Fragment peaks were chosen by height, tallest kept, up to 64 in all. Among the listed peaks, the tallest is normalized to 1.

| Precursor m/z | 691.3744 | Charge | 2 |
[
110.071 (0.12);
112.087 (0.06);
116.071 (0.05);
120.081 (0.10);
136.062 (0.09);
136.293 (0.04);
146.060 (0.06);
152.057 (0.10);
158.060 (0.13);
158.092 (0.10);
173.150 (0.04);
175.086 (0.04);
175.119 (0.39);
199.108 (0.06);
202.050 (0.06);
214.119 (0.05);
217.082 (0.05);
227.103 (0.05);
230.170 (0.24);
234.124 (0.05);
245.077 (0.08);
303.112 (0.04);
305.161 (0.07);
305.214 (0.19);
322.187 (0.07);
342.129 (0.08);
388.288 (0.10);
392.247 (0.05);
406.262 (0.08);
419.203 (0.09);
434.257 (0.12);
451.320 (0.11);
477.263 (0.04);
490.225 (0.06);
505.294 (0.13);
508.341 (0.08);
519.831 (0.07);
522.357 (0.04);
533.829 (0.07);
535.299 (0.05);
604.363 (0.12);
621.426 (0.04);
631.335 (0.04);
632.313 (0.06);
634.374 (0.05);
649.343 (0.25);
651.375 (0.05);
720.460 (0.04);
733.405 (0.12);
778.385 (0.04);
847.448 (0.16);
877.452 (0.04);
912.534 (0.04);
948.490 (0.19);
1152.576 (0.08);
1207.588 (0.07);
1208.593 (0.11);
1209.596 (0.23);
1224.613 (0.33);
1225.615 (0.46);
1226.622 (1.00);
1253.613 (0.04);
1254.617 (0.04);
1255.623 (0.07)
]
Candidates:
- [+304.2071]-EAVENVNFR, 99%
Monoisotopic mass: 1380.7322 Da | Precursor error: +1.5 ppm | Bonds covered: 7 of 8 | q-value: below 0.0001 | From protein: Regulatory solute carrier protein family 1 member 1 (RSC1A1, Q92681) | Organism: Homo sapiens
Ion assignments: [(112.087, "immonium R-NH3"), (120.081, "immonium F"), (158.092, "y1-NH3+"), (175.119, "y1+"), (305.161, "y2-NH3+"), (305.214, "whole tag"), (322.187, "y2+"), (406.262, "a1+"), (419.203, "y3-NH3+"), (434.257, "b1+"), (505.294, "b2+"), (535.299, "y4+"), (604.363, "b3+"), (632.313, "y5-NH3+"), (649.343, "y5+"), (733.405, "b4+"), (778.385, "y6+"), (847.448, "b5+"), (877.452, "y7+"), (948.490, "y8+")]

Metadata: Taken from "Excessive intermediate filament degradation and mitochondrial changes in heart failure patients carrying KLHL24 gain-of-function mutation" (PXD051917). Material from Homo sapiens was analysed. Cleavage enzyme: trypsin. Fragmentation by HCD; spectra measured on Orbitrap Exploris 480.